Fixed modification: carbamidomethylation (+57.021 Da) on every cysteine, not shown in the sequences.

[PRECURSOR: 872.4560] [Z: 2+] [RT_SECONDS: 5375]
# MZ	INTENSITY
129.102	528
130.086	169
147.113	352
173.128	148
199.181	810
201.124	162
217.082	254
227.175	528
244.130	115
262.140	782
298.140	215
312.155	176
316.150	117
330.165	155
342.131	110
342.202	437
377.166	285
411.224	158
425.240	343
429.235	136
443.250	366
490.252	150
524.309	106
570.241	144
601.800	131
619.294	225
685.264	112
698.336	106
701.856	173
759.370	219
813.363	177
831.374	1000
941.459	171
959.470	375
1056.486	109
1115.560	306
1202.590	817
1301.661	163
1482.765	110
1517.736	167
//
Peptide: LLDTVSGVKPDELDDK
Confidence: 99%
Close rivals: -
Modified residues: none; Molecular formula: C75H126N18O29; Precursor error: +2.1 ppm; Share of listed intensity explained: 97%; Bonds covered: 12 of 15; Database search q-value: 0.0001; From protein: Nuclear anchorage protein 1 (anc-1, Q9N4M4); Species: Caenorhabditis elegans; Precursor neutral mass: 1742.897 Da; Order not fixed by the main ion series: G7-V8, P10-D11
Fragment ions:
  147.11 y1
  262.14 y2
  377.17 y3
  490.25 y4
  619.29 y5
  831.37 y7
  959.47 y8
  1115.56 y10
  1202.59 y11
  601.80 y11++
  1301.66 y12
  701.86 y13++
  1517.74 y14
  759.37 y14++
  227.18 b2
  342.20 b3
  443.25 b4
  1482.77 b14
  129.10 y1-H2O
  130.09 y1-NH3
  244.13 y2-H2O
  813.36 y7-H2O
  941.46 y8-H2O
  425.24 b4-H2O
  524.31 b5-H2O
  199.18 a2
  173.13 internal TV-CO
  201.12 internal TV
  217.08 internal DT
  298.14 internal DTV-H2O
  312.16 internal LDT-H2O
  316.15 internal DTV
  330.17 internal LDT
  342.13 internal PDE
  429.24 internal LDTV
  570.24 internal PDELD
  685.26 internal PDELDD

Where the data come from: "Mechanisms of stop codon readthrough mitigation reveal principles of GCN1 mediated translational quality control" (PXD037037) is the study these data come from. The study covers Caenorhabditis elegans and Homo sapiens. Enzymatic digestion was performed using trypsin. Spectra were acquired by HCD fragmentation; the instrument was Q Exactive HF.